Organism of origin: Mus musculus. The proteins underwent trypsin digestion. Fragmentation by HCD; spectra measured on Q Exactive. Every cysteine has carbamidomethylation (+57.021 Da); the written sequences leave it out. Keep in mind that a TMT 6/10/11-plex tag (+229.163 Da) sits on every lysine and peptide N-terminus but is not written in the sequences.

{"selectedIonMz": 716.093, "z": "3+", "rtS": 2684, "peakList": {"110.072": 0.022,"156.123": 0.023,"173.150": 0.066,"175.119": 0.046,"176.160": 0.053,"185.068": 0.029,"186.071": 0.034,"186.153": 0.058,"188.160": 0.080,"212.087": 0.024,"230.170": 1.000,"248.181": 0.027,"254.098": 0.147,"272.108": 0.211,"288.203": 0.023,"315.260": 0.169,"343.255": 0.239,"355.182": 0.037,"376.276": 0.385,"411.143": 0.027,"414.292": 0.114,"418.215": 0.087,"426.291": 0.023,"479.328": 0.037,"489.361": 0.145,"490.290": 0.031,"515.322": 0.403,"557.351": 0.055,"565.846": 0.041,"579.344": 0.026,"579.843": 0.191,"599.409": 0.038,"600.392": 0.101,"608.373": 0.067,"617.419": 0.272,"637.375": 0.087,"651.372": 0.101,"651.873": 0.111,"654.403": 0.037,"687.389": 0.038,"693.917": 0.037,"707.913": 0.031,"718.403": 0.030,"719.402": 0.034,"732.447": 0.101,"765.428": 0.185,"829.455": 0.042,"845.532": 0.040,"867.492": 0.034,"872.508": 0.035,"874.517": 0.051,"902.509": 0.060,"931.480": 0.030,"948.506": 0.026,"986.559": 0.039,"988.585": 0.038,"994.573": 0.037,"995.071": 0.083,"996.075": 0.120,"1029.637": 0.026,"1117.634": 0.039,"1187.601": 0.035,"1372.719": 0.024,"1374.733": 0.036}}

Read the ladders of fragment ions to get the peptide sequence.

Converting the precursor at m/z 716.093 (3+) to neutral mass gives 2145.257 Da.

y ladder as read from the C-terminus, with water plus a proton (19.018) as the base:
y1 376.276: +357.258 = K(+229.16)
y2 489.361: +113.085 = L/I
y3 617.419: +128.058 = Q
y4 732.447: +115.028 = D
y5 845.532: +113.085 = L/I
y6 988.585: +143.053 = E(+14.02)
y7 1117.634: +129.049 = E
Gap from the last y ion to MH+: 1028.63 = unidentified residues

b series, N-terminal residue first, counted from a proton (1.007):
b1 343.255: +342.248 = L/I with the terminal +229.16
b2 414.292: +71.037 = A
b3 557.351: +143.059 = E(+14.02)
b5 1029.637: +472.286 = maybe D + K(+229.16); order not shown

What the steps support is LAE[Methyl](472.286 Da)EE[Methyl]LDQLK; they leave the rest open. I and L are not distinguished.

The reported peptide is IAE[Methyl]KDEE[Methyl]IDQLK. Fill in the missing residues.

472.286 Da is K[TMT6plex]D, whose residues add up to 472.285.
Calculated mass 2145.250 Da; observed 2145.257 Da.

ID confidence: good
Fragment ions: 230.170 is tag ion, 515.322 is b_5²⁺, 376.276 is y_1, 617.419 is y_3, 343.255 is b_1, 579.843 is b_6²⁺, 765.428 is b_9²⁺, 315.260 is a_1, 489.361 is y_2, 414.292 is b_2, 651.873 is b_7²⁺ 13C, 732.447 is y_4, 651.372 is b_7²⁺, 600.392 is y_3-NH3, 902.509 is y_11²⁺, 557.351 is b_3, 829.455 is b_10²⁺, 845.532 is y_5, 1117.634 is y_7, 599.409 is y_3-H2O, 988.585 is y_6, 687.389 is int AE[Methyl]KD, 707.913 is b_8²⁺, 1029.637 is b_5